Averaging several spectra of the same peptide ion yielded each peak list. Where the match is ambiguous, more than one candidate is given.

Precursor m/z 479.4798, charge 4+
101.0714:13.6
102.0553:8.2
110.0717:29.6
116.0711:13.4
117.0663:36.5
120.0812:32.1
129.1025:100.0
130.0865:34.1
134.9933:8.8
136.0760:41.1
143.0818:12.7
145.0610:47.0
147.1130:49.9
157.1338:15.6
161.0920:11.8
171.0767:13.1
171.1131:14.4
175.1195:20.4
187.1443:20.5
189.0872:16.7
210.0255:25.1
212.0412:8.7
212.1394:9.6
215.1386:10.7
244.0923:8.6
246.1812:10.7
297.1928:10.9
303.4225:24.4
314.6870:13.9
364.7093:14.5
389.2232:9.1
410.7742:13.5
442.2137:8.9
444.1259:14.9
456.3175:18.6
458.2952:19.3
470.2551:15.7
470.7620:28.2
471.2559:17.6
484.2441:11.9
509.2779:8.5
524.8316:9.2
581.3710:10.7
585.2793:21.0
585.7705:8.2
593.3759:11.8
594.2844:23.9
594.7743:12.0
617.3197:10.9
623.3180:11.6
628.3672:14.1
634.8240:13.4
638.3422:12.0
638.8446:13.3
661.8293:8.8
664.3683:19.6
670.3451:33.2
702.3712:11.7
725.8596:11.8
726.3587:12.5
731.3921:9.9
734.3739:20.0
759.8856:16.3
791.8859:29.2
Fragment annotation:
y1	147.1130
y4	509.2779
y5	623.3180
y10(2+)	634.8240
y11(2+)	670.3451
y12(2+)	734.3739
y13(2+)	791.8859
b2	145.0610
y1-18	129.1025
y1-17	130.0865
y11-64(2+)	638.3422
y11-17(2+)	661.8293
y12-64(2+)	702.3712
y12-17(2+)	725.8596
y13-64(2+)	759.8856
a2	117.0663
imm Q	101.0714
imm F	120.0812
y11-64(2+) 13C	638.8446
y12-17(2+) 13C	726.3587
Potential peptides:
  SGSTDQAVRDQFNSM(ox)KK (prob. 99%)
Modifications: oxidation on M15
Elemental formula: C77H127N25O30S
Bonds covered: 8 of 16
Protein: Cytochrome bd-I ubiquinol oxidase subunit 1 (cydA, P0ABJ9)
Location: 333-349
Species: Escherichia coli
Stretches of unproven order: S1-G2, S3-T4, V8-F12, S14-K16

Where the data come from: The sample is from Escherichia coli. Fragmentation by HCD.